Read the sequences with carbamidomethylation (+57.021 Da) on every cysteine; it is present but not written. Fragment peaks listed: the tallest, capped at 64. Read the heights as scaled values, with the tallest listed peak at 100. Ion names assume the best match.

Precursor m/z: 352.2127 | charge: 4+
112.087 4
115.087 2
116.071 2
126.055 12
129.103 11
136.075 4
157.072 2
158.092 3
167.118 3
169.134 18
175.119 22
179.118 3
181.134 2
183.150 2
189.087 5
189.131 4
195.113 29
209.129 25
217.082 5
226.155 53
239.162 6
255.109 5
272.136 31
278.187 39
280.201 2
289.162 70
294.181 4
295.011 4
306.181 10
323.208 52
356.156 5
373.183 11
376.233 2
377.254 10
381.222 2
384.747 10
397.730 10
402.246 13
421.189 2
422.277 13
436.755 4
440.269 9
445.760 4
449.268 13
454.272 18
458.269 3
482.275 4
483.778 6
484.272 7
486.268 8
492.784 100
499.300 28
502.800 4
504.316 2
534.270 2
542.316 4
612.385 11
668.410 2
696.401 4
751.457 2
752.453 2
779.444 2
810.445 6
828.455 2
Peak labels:
ion	m/z
y1 +R	175.119
y2 +N	289.162
y3 +I	402.246
y4 +P	499.300
y5 +L	612.385
y6++ +R	384.747
y7++ +E	449.268
y8++ +S	492.784
y9++ +V	542.316
b2 +KP	226.155
b3 +P	323.208
b4 +V	422.277
b7++ +SER	397.730
b8++ +L	454.272
b9++ +P	502.800
y1-NH3	158.092
y2-NH3	272.136
y4-NH3	482.275
y6-NH3	751.457
y6-NH3++	376.233
y8-H2O++	483.778
y8-NH3++	484.272
b2-NH3	209.129
b3-NH3	306.181
b8-NH3++	445.760
int(PP-CO)	167.118
int(SE-CO)	189.087
int(PP)	195.113
int(SE)	217.082
int(PPV)	294.181
int(SER)	373.183
int(SERL)	486.268
imm(R-NH3)	112.087
Hits:
1) KPPVSERLPINR (confidence 99%)
Mods: none
Molecular formula: C62H108N20O17
Monoisotopic mass: 1404.8201 Da
Mass error: +1.1 ppm
Share of listed intensity explained: 77%
Backbone bonds with an ion: 10 of 11
Source protein: Protein unc-119 homolog A (UNC119, Q13432)
Protein's organism: Homo sapiens

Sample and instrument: Organism: Homo sapiens. enzyme=trypsin. Tandem mass spectra were obtained by HCD.